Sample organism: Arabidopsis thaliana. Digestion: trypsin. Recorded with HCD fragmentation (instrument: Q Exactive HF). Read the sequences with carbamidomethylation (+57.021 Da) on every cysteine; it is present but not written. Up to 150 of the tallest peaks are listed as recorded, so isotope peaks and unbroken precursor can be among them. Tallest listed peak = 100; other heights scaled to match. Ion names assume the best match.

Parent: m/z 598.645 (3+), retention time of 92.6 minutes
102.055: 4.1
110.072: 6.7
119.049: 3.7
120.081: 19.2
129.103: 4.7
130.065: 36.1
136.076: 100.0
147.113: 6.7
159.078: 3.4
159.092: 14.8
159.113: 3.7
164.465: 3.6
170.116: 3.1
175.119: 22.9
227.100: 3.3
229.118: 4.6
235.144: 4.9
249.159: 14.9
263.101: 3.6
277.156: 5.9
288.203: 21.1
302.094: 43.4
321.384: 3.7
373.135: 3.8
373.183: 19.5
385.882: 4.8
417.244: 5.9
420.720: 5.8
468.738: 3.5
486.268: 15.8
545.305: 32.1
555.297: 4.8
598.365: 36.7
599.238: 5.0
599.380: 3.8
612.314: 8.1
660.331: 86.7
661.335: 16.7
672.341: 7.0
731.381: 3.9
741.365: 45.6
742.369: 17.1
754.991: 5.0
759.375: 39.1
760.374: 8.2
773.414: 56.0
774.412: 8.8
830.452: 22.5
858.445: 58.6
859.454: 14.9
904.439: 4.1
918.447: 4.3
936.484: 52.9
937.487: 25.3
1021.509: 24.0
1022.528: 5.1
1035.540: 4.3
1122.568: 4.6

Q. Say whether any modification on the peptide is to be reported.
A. None.

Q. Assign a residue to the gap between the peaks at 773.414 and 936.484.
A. They sit 163.070 apart, and that matches tyrosine (Y) (residue mass 163.063).

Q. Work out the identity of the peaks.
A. y1 at 175.119 | y2 at 288.203 | y3 at 417.244 | y4 at 545.305 | y5 at 660.331 | y6 at 773.414 | y7 at 936.484 | y7 2+ at 468.738 | y8 at 1035.540 | y9 at 1122.568 | b3 at 373.183 | b4 at 486.268 | b5 at 672.341 | b6 at 759.375 | b7 at 858.445 | b8 at 1021.509 | b6-H2O at 741.365 | b7-H2O 2+ at 420.720 | a6 at 731.381 | a7 at 830.452 | int(DL) at 229.118 | int(YL-CO) at 249.159 | int(YL) at 277.156 | int(DQE) at 373.135 | imm. E at 102.055 | imm. Y at 136.076 | imm. W at 159.092 | y5 13C at 661.335 | b6-H2O 13C at 742.369 | b6 13C at 760.374 | y6 13C at 774.412 | b7 13C at 859.454 | y7 13C at 937.487

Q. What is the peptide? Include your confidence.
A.
* RTDLWSVYLDQEIR | secure

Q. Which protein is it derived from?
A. rRNA biogenesis protein RRP5 (RRP5, F4J8K6), residues 1847 to 1860; the same sequence is also encoded elsewhere (other genes: 4).